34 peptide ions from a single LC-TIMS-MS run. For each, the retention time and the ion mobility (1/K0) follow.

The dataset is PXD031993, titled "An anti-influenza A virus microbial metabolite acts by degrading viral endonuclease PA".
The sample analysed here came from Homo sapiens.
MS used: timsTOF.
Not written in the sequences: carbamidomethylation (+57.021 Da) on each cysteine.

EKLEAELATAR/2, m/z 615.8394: 23.5 min, 1/K0 0.937
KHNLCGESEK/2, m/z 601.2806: 6.1 min, 1/K0 0.890
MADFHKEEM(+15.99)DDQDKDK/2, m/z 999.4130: 7.7 min, 1/K0 1.150
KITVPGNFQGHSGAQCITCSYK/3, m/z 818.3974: 33.8 min, 1/K0 0.948
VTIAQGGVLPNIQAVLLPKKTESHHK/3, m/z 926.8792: 57.8 min, 1/K0 1.140
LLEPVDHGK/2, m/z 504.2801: 14.1 min, 1/K0 0.849
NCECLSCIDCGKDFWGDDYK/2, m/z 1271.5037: 53.7 min, 1/K0 1.304
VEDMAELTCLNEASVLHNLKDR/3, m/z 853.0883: 63.0 min, 1/K0 1.044
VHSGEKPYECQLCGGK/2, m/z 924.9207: 11.0 min, 1/K0 1.100
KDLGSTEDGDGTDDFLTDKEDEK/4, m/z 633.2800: 29.6 min, 1/K0 0.906
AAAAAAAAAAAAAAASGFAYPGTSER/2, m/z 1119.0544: 74.0 min, 1/K0 1.282
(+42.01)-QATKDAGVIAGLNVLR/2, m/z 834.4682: 65.1 min, 1/K0 1.087
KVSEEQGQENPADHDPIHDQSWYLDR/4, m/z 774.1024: 37.5 min, 1/K0 0.981
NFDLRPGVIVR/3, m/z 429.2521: 46.7 min, 1/K0 0.815
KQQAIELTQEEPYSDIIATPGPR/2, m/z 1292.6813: 56.4 min, 1/K0 1.321
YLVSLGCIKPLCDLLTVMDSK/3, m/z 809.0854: 89.4 min, 1/K0 0.953
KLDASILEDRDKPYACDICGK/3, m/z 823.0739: 39.5 min, 1/K0 1.007
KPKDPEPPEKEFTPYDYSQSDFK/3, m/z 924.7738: 36.2 min, 1/K0 0.998
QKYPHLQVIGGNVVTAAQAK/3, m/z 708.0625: 39.4 min, 1/K0 0.910
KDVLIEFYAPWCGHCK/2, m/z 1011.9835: 61.6 min, 1/K0 1.192
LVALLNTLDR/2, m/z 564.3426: 61.3 min, 1/K0 0.899
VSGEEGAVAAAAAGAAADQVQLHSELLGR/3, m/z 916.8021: 69.3 min, 1/K0 1.172
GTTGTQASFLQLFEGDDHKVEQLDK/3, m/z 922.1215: 67.2 min, 1/K0 1.072
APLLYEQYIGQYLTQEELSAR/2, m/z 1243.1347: 83.8 min, 1/K0 1.292
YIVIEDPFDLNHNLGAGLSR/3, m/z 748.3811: 77.8 min, 1/K0 0.915
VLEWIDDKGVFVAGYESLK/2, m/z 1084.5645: 75.4 min, 1/K0 1.257
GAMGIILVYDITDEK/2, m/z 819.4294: 81.1 min, 1/K0 1.125
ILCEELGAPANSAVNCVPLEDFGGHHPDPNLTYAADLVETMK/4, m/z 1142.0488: 80.9 min, 1/K0 1.123
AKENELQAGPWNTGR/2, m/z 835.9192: 29.5 min, 1/K0 1.052
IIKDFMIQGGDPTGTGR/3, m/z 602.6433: 43.1 min, 1/K0 0.853
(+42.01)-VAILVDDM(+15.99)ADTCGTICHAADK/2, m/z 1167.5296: 32.8 min, 1/K0 1.310
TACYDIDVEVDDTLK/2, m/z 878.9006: 56.7 min, 1/K0 1.110
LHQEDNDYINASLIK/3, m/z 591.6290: 41.2 min, 1/K0 0.835
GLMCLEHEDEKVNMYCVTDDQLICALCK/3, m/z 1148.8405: 70.8 min, 1/K0 1.179